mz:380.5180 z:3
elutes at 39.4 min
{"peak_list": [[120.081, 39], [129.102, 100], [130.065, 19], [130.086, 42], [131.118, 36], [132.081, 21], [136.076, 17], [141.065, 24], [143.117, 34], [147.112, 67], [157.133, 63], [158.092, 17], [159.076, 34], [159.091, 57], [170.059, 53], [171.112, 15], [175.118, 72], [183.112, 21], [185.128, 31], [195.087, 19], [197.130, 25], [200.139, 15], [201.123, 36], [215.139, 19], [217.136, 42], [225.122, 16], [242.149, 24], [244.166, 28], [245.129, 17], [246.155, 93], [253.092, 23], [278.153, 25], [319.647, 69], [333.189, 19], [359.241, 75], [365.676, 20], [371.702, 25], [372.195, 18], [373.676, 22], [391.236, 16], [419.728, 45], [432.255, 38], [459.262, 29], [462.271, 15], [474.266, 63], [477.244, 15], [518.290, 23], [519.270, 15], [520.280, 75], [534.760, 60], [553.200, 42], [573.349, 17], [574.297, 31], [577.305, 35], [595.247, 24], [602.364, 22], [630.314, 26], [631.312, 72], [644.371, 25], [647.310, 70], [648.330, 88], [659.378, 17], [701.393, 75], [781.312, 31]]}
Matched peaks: 175.118 y1 +R, 246.155 y2 +A, 359.241 y3 +L, 474.266 y4 +D, 644.371 y6 +GL, 701.393 y7 +G, 419.728 y8^2+ +H, 477.244 y9^2+ +D, 534.760 y10^2+ +D, 553.200 b6, 781.312 b8 +LD, 158.092 y1-17, 159.076 a2
Rank 1: ADDHGGLDLAR
Confidence: very strong
PTMs: none
Monoisotopic mass: 1138.5367 Da
Mass error: -4.0 ppm
Share of listed intensity explained: 27%
Backbone bonds with an ion: 10 of 10
Residues the ladder does not order: none

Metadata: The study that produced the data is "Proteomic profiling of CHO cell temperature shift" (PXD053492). The sample was obtained from Cricetulus griseus. Sample details: strain: CHO-K1 (monoclonal antibody producing); material: cells; medium: SFM-II; treatment: temperature shift to 31 °C. Digestion of the proteins employed trypsin. Instrument: Orbitrap Eclipse; fragmentation: HCD.